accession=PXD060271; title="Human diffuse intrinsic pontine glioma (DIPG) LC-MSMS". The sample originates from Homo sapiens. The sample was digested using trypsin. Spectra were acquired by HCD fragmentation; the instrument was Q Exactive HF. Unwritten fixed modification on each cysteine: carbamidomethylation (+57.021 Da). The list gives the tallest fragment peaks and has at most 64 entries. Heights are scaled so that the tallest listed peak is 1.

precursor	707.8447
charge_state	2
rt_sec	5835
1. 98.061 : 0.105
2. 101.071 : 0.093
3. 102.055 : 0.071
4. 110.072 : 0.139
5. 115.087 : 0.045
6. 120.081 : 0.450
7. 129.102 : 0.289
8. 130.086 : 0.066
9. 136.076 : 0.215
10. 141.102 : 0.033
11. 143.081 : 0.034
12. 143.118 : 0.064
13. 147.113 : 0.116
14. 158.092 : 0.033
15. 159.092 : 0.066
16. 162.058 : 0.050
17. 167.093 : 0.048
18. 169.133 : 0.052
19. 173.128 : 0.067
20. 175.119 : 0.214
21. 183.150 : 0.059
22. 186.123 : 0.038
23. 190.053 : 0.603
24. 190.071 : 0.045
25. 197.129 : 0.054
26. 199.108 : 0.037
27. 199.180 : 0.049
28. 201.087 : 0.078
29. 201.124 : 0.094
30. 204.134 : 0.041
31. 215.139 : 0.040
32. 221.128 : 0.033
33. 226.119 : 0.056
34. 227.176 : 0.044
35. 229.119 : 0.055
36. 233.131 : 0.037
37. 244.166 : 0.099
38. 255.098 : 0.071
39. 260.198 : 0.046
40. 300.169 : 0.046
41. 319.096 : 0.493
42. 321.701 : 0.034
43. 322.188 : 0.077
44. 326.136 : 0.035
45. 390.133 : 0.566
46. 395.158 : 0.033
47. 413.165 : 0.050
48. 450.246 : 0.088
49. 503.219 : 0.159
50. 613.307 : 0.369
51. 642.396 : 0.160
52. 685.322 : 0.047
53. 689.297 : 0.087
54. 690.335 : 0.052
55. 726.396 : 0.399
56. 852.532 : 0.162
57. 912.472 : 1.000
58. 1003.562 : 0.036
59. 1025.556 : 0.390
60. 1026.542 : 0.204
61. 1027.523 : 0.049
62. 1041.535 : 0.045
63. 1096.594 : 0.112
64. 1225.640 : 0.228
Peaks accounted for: 175.119 [y1 +R] | 322.188 [y2 +F] | 450.246 [y3 +Q] | 613.307 [y4 +Y] | 726.396 [y5 +L] | 912.472 [y6 +W] | 1025.556 [y7 +I] | 1096.594 [y8 +A] | 1225.640 [y9 +E] | 190.053 [b1 +(+42.01)-M(+15.99)] | 319.096 [b2 +E] | 390.133 [b3 +A] | 503.219 [b4 +I] | 689.297 [b5 +W] | 158.092 [y1-NH3] | 255.098 [b2-CH4SO] | 326.136 [b3-CH4SO] | 162.058 [a1] | 201.087 [int(EA)] | 300.169 [int(IW)] | 101.071 [Imm-Q] | 102.055 [Imm-E] | 120.081 [Imm-F] | 136.076 [Imm-Y] | 159.092 [Imm-W]
Interpretation: (+42.01)-M(+15.99)EAIWLYQFR
P(correct): 99%
Other contenders: n/a
Modifications: acetylation on the N-terminus and oxidation on M1 | Molecular formula: C67H95N15O17S | Calculated mass: 1413.6751 Da | Explained intensity: 69% | Cleavages seen: 9 of 9 | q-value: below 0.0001 | Protein: Ras-related protein Rab-39B (RAB39B, Q96DA2) | Taxon: Homo sapiens | Neutral mass: 1413.675 Da | Order taken from the database: none